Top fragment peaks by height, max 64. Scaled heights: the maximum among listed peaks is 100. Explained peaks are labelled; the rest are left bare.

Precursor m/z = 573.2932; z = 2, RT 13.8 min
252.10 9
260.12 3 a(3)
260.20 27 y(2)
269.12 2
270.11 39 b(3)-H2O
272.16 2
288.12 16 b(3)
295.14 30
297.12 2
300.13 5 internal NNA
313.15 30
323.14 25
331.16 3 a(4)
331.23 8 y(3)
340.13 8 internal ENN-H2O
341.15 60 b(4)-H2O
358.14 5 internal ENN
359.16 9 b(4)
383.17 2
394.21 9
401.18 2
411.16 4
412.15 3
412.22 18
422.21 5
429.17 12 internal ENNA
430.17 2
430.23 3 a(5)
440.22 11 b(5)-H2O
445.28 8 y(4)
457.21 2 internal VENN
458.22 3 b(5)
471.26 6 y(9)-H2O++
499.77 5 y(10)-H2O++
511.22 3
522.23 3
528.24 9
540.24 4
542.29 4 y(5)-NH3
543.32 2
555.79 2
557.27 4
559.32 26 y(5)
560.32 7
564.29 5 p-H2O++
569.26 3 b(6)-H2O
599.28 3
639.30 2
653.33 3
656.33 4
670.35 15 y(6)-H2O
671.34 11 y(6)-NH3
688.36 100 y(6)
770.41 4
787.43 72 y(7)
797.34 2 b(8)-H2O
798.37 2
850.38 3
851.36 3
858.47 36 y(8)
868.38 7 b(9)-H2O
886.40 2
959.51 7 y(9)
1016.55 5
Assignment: EGTAVENNAKL
How sure: 0.99
Next best: none found
Molecular formula: C47H80N14O19; Error: -0.5 ppm; Intensity explained: 71%; Cleavages seen: 8 of 10; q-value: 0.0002; From protein: Biotin/lipoic acid binding domain protein (MXAN_1110, Q1DDA3); Protein positions: 155-165; Protein's organism: Myxococcus xanthus; Specificity: one end was not made by the enzyme; Order not fixed by the main ion series: E1-G2, K10-L11

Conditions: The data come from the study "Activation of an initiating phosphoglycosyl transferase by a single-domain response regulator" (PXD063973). The sample was obtained from Myxococcus xanthus DK 1622. Sample conditions: strain: DK1622 background; material: cells. Proteins were proteolysed with trypsin. Tandem mass spectra were obtained on Orbitrap Exploris 480 by means of HCD fragmentation.